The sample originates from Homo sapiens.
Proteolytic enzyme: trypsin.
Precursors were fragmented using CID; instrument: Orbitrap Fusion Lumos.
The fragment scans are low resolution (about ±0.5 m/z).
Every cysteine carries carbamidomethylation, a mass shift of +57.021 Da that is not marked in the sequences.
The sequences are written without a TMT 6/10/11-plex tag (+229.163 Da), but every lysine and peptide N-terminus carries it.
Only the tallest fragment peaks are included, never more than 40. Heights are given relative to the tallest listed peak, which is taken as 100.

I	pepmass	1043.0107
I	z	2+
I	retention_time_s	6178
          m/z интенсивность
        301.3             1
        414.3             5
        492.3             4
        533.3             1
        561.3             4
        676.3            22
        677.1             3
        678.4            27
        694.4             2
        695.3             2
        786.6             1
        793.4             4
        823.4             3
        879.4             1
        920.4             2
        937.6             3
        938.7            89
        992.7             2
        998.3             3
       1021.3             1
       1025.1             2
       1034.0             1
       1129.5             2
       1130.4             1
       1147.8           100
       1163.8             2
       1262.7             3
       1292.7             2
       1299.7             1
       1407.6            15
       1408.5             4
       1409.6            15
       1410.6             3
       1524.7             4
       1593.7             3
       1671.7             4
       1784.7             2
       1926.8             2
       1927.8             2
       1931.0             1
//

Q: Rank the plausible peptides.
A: ALFDFDPQEDGELGFR
Certainty: 99%

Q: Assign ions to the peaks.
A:
492.3 y4
678.4 y6 +GE
793.4 y7 +D
1147.8 y10 +PQE
1262.7 y11 +D
1409.6 y12 +F
1524.7 y13 +D
1671.7 y14 +F
1784.7 y15 +L
301.3 b1 +A
414.3 b2 +L
561.3 b3 +F
676.3 b4 +D
823.4 b5 +F
938.7 b6 +D
1292.7 b9 +PQE
1407.6 b10 +D
1593.7 b12 +GE
1129.5 y10-H2O
920.4 b6-H2O
533.3 a3
677.1 b4 isotope
1408.5 b10 isotope
1410.6 y12 isotope

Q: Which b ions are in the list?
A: b1, b2, b3, b4, b5, b6, b9, b10 and b12.